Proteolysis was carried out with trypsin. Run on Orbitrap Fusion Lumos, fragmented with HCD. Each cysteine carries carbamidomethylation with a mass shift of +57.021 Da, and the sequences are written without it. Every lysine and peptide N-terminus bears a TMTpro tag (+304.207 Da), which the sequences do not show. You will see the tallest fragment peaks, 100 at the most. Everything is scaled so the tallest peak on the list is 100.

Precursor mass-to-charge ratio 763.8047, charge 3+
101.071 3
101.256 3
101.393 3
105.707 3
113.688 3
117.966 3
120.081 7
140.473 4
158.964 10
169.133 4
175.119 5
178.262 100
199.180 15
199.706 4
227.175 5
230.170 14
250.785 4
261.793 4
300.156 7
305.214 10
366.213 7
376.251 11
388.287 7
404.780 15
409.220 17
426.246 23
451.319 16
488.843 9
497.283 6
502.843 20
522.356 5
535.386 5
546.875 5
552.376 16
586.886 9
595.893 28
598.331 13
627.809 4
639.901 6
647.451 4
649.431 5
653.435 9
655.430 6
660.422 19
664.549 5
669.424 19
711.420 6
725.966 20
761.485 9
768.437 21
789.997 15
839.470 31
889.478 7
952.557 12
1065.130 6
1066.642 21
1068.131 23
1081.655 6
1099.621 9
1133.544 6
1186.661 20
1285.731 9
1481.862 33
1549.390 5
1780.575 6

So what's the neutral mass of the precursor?
2288.392 Da [(m/z − 1.00728) × 3].

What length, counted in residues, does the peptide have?
Length: 17 residues.

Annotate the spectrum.
y1	175.119
y4	426.246
y5	497.283
y6	598.331
y7	711.420
y8	768.437
y9	839.470
y10	952.557
y11	1099.621
y12	1186.661
y13	1285.731
y15	1481.862
b1	376.251
b2²⁺	404.780
b4²⁺	502.843
b5²⁺	552.376
b6²⁺	595.893
b7²⁺	669.424
b8²⁺	725.966
b9²⁺	761.485
b10²⁺	789.997
y4-NH3	409.220
b6-H2O²⁺	586.886
b7-H2O²⁺	660.422
imm F	120.081
whole tag	305.214

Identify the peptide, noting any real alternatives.
AKPVVSFIAGITAPPGR 99%

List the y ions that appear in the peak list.
y1, y4, y5, y6, y7, y8, y9, y10, y11, y12, y13 and y15.

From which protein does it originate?
Succinate--CoA ligase [ADP/GDP-forming] subunit alpha, mitochondrial (Suclg1, Q9WUM5), residues 279 to 295.